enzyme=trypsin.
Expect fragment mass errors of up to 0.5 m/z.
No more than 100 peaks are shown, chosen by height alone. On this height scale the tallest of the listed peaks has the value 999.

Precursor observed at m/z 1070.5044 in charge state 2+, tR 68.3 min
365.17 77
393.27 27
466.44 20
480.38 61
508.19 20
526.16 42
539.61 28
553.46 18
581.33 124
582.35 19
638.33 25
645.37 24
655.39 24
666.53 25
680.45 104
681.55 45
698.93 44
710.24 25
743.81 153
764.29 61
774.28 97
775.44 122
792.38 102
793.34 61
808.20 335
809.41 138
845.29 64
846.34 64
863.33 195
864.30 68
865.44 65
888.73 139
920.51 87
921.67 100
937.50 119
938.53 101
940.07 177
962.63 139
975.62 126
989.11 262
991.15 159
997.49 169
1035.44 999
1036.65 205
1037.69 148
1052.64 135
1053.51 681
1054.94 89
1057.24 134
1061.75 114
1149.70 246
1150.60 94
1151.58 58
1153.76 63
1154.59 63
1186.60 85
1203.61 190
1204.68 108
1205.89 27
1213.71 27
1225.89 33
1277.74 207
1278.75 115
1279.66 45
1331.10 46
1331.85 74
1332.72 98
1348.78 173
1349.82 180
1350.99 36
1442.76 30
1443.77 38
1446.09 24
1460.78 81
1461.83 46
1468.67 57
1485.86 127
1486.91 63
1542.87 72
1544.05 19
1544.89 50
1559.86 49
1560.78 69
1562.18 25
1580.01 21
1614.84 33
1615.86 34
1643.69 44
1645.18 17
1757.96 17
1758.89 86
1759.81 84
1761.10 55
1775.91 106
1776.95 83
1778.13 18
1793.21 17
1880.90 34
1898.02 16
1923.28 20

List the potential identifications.
C[+57.0215]SYDEHAKLVQEVTDFAK, 0.99

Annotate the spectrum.
mz,ion
365.17,y3+
480.38,y4+
581.33,y5+
680.45,y6+
809.41,y7+
937.50,y8+
1149.70,y10+
1277.74,y11+
1348.78,y12+
1485.86,y13+
1614.84,y14+
808.20,y14++
526.16,b4+
863.33,b7+
1203.61,b10+
1460.78,b12+
1559.86,b13+
1775.91,b15+
888.73,b15++
997.49,b17++
920.51,y8-NH3+
1331.85,y12-NH3+
393.27,b3-H2O+
508.19,b4-H2O+
774.28,b6-H2O+
845.29,b7-H2O+
846.34,b7-NH3+
1186.60,b10-NH3+
1442.76,b12-H2O+
1443.77,b12-NH3+
1542.87,b13-NH3+
1643.69,b14-NH3+
1758.89,b15-NH3+
764.29,a6+
792.38,b6+ or y7-NH3+
1061.75,prec-H2O++
582.35,y5+ M+1
681.55,y6+ M+1
864.30,b7+ M+1
1150.60,y10+ M+1
1204.68,b10+ M+1
1278.75,y11+ M+1
1349.82,y12+ M+1
1461.83,b12+ M+1
1486.91,y13+ M+1
1544.05,b13-NH3+ M+1
1615.86,y14+ M+1
1759.81,b15-NH3+ M+1
1776.95,b15+ M+1

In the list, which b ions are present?
b4, b7, b10, b12, b13, b15 and b17.

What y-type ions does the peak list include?
y3, y4, y5, y6, y7, y8, y10, y11, y12, y13 and y14.

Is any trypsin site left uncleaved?
The peptide has 1, after K8.